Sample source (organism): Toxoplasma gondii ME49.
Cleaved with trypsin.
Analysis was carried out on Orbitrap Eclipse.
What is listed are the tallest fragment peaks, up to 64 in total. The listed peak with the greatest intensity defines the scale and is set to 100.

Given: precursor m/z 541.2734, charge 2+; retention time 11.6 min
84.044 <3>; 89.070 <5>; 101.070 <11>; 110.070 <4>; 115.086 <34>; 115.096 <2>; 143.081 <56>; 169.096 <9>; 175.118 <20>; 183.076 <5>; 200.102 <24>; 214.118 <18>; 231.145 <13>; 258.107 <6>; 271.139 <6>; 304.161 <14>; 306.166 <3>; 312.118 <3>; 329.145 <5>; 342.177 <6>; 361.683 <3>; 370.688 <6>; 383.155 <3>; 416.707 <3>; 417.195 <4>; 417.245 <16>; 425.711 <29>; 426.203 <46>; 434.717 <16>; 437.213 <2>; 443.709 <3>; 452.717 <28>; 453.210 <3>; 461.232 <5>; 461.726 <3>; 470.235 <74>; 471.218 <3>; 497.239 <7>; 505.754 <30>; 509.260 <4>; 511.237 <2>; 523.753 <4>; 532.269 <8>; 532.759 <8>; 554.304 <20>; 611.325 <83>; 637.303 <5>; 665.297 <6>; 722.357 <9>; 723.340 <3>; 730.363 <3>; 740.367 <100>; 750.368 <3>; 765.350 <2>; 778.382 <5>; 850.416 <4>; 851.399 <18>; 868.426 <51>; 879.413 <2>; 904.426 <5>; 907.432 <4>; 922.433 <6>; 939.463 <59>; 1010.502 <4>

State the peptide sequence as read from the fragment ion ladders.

Taking the precursor at m/z 541.2734 with its charge of 2+, we get a neutral mass of 1080.532 Da.

y series, read from the C-terminus, starting from water plus a proton (19.018):
y1 175.118: +156.100 = R
y2 304.161: +129.043 = E
y3 417.245: +113.084 = L/I
y4 554.304: +137.059 = H
y5 611.325: +57.021 = G
y6 740.367: +129.042 = E
y7 868.426: +128.059 = Q
y8 939.463: +71.037 = A
y9 1010.502: +71.039 = A
The whole peptide (MH+) lies 71.04 above the last y ion, matching A

b series | from N-terminus | start H+ (1.007):
b2 143.081: +142.074 = a mass that would fit A + A
b3 214.118: +71.037 = A
b4 342.177: +128.059 = Q
b5 471.218: +129.041 = E
b7 665.297: +194.079 = a gap, perhaps G + H
b8 778.382: +113.085 = L/I
b9 907.432: +129.050 = E
From the end of the b ladder to the whole peptide (MH+, less water): 156.10 = R

The peptide matched here is AAAQEGHLER; its mass is calculated as 1080.531 Da. The ladders do not distinguish L from I.

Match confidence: secure, 99%
Annotated peaks:
175.12: y1
304.16: y2
417.25: y3
554.30: y4
611.33: y5
306.17: y5 2+
740.37: y6
370.69: y6 2+
868.43: y7
434.72: y7 2+
939.46: y8
470.24: y8 2+
1010.50: y9
505.75: y9 2+
143.08: b2
214.12: b3
342.18: b4
471.22: b5
665.30: b7
778.38: b8
907.43: b9
722.36: y6-H2O
723.34: y6-NH3
361.68: y6-H2O 2+
850.42: y7-H2O
851.40: y7-NH3
425.71: y7-H2O 2+
426.20: y7-NH3 2+
922.43: y8-NH3
461.23: y8-H2O 2+
461.73: y8-NH3 2+
497.24: y9-NH3 2+
453.21: b5-H2O
115.09: a2
637.30: a7
532.27: precursor-H2O 2+
532.76: precursor-NH3 2+
200.10: internal-AQ
258.11: internal-QE
271.14: internal-AAQ
329.15: internal-AQE
437.21: internal-EGHL
84.04: E-H2O immonium
101.07: Q immonium
110.07: H immonium